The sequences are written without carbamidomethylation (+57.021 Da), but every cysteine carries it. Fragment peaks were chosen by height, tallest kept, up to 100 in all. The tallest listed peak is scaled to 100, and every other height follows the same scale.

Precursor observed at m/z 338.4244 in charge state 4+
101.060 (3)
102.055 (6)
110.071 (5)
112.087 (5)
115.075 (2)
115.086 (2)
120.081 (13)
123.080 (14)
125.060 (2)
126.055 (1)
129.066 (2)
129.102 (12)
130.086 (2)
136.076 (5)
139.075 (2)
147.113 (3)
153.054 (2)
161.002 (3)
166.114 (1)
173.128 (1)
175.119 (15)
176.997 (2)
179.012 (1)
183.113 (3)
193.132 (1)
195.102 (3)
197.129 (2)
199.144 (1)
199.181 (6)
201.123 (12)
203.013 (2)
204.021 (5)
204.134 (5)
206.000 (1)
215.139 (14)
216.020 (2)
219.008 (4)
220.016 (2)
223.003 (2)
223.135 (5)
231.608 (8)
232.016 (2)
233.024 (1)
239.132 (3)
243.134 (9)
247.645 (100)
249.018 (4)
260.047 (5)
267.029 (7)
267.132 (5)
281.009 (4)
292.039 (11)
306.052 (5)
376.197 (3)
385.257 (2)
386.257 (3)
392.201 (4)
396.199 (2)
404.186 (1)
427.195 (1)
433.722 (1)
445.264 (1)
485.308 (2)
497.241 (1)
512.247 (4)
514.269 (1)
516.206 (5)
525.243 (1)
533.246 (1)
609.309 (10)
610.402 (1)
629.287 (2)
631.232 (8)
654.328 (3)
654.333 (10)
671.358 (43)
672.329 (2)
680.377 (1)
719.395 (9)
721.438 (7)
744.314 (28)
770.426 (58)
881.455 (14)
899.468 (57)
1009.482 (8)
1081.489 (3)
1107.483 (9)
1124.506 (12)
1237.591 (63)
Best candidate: IIDREDDYRR
Assignment confidence: 0.99
Modifications: none
Theoretical neutral mass: 1349.6688 Da
Precursor error: -0.2 ppm
Explained intensity: 35%
Order taken from the database: E5-D6
Fragment matches:
y3^2	247.645
y9	1237.591
y1	175.119
y8	1124.506
y4	609.309
y8-17	1107.483
y7	1009.482
imm E	102.055
a2	199.181
int(DRED)	516.206
imm Y	136.076
imm R-17	112.087
y3-17^2	239.132
y2^2	166.114
y6^2	427.195

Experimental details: Source organism: Nicotiana benthamiana. Experimental condition: material: leaf nuclear fractions and isolated Cajal bodies; extract: fluorescence-activated sorted nuclei and particles, crosslink reversed; method: label-free, Orbitrap Exploris 480, top20 HCD; pooled peak list. Protein digestion was performed with trypsin. Processing: isotope clusters collapsed and converted to charge 1; other peaks left as measured.